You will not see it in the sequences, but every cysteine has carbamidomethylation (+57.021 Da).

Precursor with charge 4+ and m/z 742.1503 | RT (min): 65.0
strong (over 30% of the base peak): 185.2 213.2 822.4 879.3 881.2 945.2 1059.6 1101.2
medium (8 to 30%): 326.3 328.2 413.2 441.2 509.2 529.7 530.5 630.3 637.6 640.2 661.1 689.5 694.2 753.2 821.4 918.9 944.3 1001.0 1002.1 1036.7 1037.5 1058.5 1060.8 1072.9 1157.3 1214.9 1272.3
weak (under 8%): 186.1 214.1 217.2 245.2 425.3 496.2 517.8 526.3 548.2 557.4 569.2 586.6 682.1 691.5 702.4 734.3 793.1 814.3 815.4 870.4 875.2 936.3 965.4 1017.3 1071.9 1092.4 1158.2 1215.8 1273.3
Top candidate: VILPDDIGAALMDGVVLCHLANHIRPR
Estimated confidence: 0.99
Modifications: only the fixed ones; Molecular formula: C130H217N39O36S2; Calculated monoisotopic mass: 2964.5790 Da; Error: -2.3 ppm; Explained intensity: 40%; Backbone bonds with an ion: 14 of 26; Protein's organism: Homo sapiens; Measured neutral mass: 2964.572 Da; Residues the ladder does not order: V1-I2, I7-A9, H19-R27
Peak labels: 557.4 is y9^2 | 637.6 is y10^2 | 694.2 is y11^2 | 793.1 is y13^2 | 821.4 is y14^2 | 879.3 is y15^2 | 586.6 is y15^3 | 944.3 is y16^2 | 630.3 is y16^3 | 1001.0 is y17^2 | 1036.7 is y18^2 | 1157.3 is y21^2 | 1214.9 is y22^2 | 1272.3 is y23^2 | 881.2 is y24^3 | 213.2 is b2 | 326.3 is b3 | 965.4 is b10 | 185.2 is a2

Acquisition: Species in the dataset: Homo sapiens and Human coronavirus OC43. Recorded for this sample: strain: HEK293; material: cells. The protein sample was treated with trypsin for digestion. Mass spectrometer: Orbitrap Fusion Lumos. Fragmentation method: HCD. The fragment scans are low resolution (about ±0.5 m/z).